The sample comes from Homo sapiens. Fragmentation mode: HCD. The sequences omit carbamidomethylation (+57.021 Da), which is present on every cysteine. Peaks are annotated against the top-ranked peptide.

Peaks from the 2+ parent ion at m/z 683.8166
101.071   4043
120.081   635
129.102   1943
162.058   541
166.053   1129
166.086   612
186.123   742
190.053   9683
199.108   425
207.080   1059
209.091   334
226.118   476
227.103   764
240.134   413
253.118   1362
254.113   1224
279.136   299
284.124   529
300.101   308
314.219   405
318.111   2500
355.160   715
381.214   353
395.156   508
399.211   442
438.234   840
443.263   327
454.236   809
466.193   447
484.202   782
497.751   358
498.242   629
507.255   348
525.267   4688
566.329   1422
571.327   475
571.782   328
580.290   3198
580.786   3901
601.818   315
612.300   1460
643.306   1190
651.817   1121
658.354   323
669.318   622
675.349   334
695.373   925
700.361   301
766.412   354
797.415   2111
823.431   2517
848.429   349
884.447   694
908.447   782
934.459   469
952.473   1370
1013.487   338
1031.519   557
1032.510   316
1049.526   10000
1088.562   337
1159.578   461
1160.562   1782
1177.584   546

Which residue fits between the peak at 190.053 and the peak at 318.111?
The distance between the peaks is 128.058, which fits the residue mass of glutamine (Q), 128.059.

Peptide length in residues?
Length: 12 residues.

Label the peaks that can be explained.
1049.53 -> y(10); 190.05 -> b(1); 525.27 -> y(10)^2; 101.07 -> immonium Q; 580.79 -> y(11)-NH3^2; 580.29 -> y(11)-H2O^2; 823.43 -> y(8); 318.11 -> b(2); 1160.56 -> y(11)-NH3; 612.30 -> int PEGAEK; 566.33 -> y(5); 952.47 -> y(9); 253.12 -> y(2); 254.11 -> b(2)-CH4SO; 651.82 -> parent-CH4SO^2; 695.37 -> y(6); 438.23 -> y(4); 484.20 -> int PEGAE; 227.10 -> int PE; 186.12 -> int KG; 355.16 -> int QPE; 120.08 -> immonium F; 166.09 -> y(1); 1031.52 -> y(10)-H2O; 1177.58 -> y(11); 162.06 -> a(1); 284.12 -> int PEG; 226.12 -> int QP; 934.46 -> y(9)-H2O; 1159.58 -> y(11)-H2O; 199.11 -> int PE-CO; 314.22 -> int KGK; 766.41 -> y(7); 381.21 -> y(3); 209.09 -> int PE-H2O; 443.26 -> int EKGK; 300.10 -> b(2)-H2O

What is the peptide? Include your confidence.
1. [+42.0106]-M[+15.9949]QPEGAEKGKSF - confident, 99%

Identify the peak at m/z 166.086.
The signal at m/z 166.086 corresponds to y(1), namely the last residue (F), charge 1+.

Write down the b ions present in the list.
b1 and b2.